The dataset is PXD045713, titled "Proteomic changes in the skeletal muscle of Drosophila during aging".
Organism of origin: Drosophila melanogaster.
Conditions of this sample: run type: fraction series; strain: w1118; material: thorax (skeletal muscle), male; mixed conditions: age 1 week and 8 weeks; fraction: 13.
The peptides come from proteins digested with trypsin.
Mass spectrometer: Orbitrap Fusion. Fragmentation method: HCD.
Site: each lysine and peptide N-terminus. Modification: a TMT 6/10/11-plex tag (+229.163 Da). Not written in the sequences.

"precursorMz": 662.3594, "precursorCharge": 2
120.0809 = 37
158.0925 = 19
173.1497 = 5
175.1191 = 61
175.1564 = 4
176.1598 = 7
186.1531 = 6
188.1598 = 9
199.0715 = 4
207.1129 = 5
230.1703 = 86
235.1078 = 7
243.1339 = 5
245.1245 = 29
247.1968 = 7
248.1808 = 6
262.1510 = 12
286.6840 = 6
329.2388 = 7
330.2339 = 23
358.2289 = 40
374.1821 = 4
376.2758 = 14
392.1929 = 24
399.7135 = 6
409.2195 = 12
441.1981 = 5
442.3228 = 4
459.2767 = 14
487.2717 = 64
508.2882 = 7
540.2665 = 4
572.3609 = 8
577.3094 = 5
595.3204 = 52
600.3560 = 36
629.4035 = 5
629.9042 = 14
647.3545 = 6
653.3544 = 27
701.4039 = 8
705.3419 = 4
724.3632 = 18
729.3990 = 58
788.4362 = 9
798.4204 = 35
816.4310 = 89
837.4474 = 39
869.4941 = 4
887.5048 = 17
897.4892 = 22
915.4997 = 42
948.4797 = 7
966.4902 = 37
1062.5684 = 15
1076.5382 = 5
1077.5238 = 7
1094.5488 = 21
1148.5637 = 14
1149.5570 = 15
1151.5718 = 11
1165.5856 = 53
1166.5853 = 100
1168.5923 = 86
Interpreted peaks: {"y1 +R": 175.1191, "y2 +S": 262.1510, "y3 +F": 409.2195, "y4 +V": 508.2882, "y5 +S": 595.3204, "y6 +E": 724.3632, "y7 +I": 837.4474, "y8 +E": 966.4902, "b1 +Q": 358.2289, "b2 +E": 487.2717, "b3 +I": 600.3560, "b4 +E": 729.3990, "b5 +S": 816.4310, "b6 +V": 915.4997, "b7 +F": 1062.5684, "y1-NH3": 158.0925, "y2-NH3": 245.1245, "y3-NH3": 392.1929, "y5-H2O": 577.3094, "y8-H2O": 948.4797, "b5-H2O": 798.4204, "b6-H2O": 897.4892, "a1": 330.2339, "a2": 459.2767, "a3": 572.3609, "a4": 701.4039, "a5": 788.4362, "a6": 887.5048, "prec-H2O 2+": 653.3544, "int(FS-CO)": 207.1129, "int(FS)": 235.1078, "int(EI)": 243.1339, "immonium F": 120.0809, "whole tag": 230.1703}
Ranking:
1. QEIESVFSR (secure)
PTMs: only the fixed ones | Calculated monoisotopic mass: 1322.7033 Da | Bonds covered: 8 of 8 | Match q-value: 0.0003 | Order not shown by the fragments: none